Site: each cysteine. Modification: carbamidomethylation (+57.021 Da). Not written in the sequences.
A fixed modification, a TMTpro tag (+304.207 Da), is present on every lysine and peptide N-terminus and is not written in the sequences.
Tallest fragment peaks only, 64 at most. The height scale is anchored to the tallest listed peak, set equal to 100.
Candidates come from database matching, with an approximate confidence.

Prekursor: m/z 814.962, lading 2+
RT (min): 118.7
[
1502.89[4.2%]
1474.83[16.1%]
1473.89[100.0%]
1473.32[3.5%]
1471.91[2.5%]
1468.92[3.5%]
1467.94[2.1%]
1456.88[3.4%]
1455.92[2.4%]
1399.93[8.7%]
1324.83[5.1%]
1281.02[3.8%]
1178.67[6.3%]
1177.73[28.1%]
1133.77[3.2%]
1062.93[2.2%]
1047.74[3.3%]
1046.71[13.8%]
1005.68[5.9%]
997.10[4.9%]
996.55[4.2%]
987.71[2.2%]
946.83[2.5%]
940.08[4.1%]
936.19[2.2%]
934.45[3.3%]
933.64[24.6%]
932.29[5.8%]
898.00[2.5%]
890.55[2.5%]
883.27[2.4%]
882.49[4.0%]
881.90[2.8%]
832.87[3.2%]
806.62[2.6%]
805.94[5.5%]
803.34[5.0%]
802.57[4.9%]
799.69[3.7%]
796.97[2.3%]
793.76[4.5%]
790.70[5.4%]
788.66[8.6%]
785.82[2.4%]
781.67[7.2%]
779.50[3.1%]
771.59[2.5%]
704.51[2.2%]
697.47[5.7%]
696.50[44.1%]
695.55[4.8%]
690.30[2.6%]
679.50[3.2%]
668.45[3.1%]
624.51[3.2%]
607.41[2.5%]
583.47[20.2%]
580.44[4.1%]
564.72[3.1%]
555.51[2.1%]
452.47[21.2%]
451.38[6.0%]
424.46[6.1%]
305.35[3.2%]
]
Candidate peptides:
1. FMILPVGASSFR (confidence 0.99)
Modified residues: only the fixed ones; Calculated mass: 1627.9081 Da; Explained intensity: 44%; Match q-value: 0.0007; Measured neutral mass: 1627.909 Da; Termini: one end was not made by the enzyme; Order taken from the database: L4-V6, G7-A8, S9-R12
Assignments: 696.50 b3; 1177.73 y11; 933.64 y9; 452.47 b1; 583.47 b2; 1046.71 y10; 781.67 a4; 1178.67 y11 iso1; 424.46 a1; 1005.68 b6; 697.47 b3 iso1; 802.57 y8-H2O; 1047.74 y10 iso1; 934.45 y9 iso1; 624.51 y6; 1133.77 b8; 305.35 y2-NH3; 668.45 a3; 607.41 y6-NH3; 987.71 b6-H2O; 555.51 a2

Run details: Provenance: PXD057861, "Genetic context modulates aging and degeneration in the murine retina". Species of origin: Mus musculus. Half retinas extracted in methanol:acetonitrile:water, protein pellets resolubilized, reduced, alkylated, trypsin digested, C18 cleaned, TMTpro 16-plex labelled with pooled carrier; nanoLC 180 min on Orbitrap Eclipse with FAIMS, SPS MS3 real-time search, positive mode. The sample: material: retina; mixed conditions: nine mouse strains at 4, 12 and 18 months, both sexes, plus pooled carrier channel. The peptides come from proteins digested with trypsin. The instrument was Orbitrap Eclipse, and the fragmentation method was CID. Expect fragment mass errors of up to 0.5 m/z.